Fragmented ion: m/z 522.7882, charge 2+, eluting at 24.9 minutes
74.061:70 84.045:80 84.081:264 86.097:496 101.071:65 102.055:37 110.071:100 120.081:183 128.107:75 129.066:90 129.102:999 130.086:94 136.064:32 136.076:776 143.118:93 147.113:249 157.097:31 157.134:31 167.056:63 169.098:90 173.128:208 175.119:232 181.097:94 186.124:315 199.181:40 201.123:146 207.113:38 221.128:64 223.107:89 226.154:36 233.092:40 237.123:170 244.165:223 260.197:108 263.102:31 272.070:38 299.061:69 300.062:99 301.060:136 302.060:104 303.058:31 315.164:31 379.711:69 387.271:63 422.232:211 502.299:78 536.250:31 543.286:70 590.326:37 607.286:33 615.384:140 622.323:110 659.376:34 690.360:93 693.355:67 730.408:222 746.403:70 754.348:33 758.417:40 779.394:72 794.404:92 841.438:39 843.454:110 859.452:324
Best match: GKEDLDIVR
Probability correct: 0.99
Mods: none | Chemical formula: C44H77N13O16 | Backbone bonds with an ion: 6 of 8 | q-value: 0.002 | Observed mass: 1043.562 Da | Residues whose order the peaks leave open: G1-K2, I7-V8
Peaks accounted for: 84.045 [imm. E-H2O], 84.081 [imm. K-NH3], 86.097 [imm. L/I], 102.055 [imm. E], 169.098 [b2-NH3], 175.119 [y1], 186.124 [b2], 315.164 [b3], 387.271 [y3], 502.299 [y4], 615.384 [y5], 730.408 [y6], 841.438 [y7-H2O], 859.452 [y7]

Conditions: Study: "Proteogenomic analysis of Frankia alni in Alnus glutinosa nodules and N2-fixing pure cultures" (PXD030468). Sample details: organism: Frankia alni; strain: ACN14a. Digested with trypsin. Data were collected on Q Exactive HF.